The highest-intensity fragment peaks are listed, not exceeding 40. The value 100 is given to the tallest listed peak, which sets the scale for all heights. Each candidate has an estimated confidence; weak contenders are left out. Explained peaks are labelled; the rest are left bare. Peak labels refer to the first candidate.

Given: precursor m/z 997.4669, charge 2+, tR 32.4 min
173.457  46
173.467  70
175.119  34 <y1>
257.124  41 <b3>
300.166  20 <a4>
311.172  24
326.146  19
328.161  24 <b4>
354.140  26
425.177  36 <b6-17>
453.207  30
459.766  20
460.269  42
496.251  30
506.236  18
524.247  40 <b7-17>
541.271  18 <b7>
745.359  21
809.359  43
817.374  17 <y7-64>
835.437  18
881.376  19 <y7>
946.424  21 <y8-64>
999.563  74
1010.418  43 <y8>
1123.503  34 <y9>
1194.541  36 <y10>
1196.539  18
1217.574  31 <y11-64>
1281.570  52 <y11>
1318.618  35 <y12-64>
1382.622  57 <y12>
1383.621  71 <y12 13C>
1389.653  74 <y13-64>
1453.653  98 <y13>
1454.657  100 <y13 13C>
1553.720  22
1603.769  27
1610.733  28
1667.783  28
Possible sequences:
1) AANAGGVATSALEM(+15.99)TQNSER	99%
Precursor error: +1.1 ppm; Share of listed intensity explained: 60%; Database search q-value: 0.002; Precursor neutral mass: 1992.919 Da

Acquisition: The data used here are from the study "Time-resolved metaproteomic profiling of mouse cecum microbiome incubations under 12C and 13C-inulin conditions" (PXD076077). The digest was prepared with trypsin. Data were collected with HCD fragmentation on Orbitrap Fusion.